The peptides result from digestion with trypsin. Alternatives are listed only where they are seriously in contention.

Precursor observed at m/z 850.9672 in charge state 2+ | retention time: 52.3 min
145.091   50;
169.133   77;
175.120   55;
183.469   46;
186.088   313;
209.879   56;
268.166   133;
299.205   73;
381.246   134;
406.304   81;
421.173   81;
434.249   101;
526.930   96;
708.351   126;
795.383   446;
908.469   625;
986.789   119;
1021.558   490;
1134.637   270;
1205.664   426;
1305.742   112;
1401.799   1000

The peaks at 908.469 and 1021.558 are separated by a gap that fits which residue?
They sit 113.089 apart, and that matches leucine or isoleucine (L/I) (residue mass 113.084).

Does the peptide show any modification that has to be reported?
The answer is no.

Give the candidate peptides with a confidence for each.
NANPVALLLSSAMMLR - very high

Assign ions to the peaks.
175.120 (y1); 708.351 (y6); 795.383 (y7); 908.469 (y8); 1021.558 (y9); 1134.637 (y10); 1205.664 (y11); 1401.799 (y13); 186.088 (b2); 268.166 (internal-PVA)

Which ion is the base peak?
m/z 1401.799: y13, the last 13 residues (PVALLLSSAMMLR), charge 1+.

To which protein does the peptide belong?
Isocitrate dehydrogenase [NAD] regulatory subunit 2, mitochondrial (IDH2, P93032), residues 305 to 320 (other genes whose proteins hold it: 1).

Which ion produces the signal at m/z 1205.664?
m/z 1205.664 corresponds to y11, i.e. the last 11 residues (ALLLSSAMMLR), charge 1+.

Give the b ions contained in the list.
b2.